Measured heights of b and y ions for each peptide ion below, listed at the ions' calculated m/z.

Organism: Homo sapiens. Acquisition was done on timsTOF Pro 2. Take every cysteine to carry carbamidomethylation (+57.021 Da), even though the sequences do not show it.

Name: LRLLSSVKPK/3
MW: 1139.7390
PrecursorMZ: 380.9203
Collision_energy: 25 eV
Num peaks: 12
244.17 65 y2
270.19 100 b2
279.68 79 y5 2+
292.20 78 b5 2+
372.26 47 y3
383.28 45 b3
471.33 29 y4
496.36 42 b4
514.33 45 y9 2+
558.36 84 y5
645.39 75 y6
670.42 27 b6

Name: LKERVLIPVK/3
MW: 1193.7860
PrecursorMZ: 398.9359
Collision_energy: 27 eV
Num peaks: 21
246.18 16 y2
264.17 12 b4 2+
313.70 9 b5 2+
343.23 39 y3
370.24 72 b6 2+
371.23 7 b3
412.79 44 y7 2+
426.79 17 b7 2+
456.32 10 y4
475.31 10 b8 2+
477.31 19 y8 2+
524.85 12 b9 2+
527.33 7 b4
541.36 83 y9 2+
569.40 6 y5
626.40 23 b5
668.47 10 y6
739.48 100 b6
824.57 13 y7
852.57 22 b7
953.61 7 y8

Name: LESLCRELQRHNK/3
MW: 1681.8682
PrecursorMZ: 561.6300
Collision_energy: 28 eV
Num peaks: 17
243.13 22 b2
398.21 19 y3
398.23 16 y6 2+
444.72 24 b7 2+
554.32 13 y4
620.82 16 y9 2+
643.34 28 b10 2+
677.36 35 y10 2+
682.37 24 y5
711.87 17 b11 2+
720.88 100 y11 2+
768.89 26 b12 2+
785.40 27 y12 2+
795.46 16 y6
888.42 2 b7
924.50 9 y7
1001.51 9 b8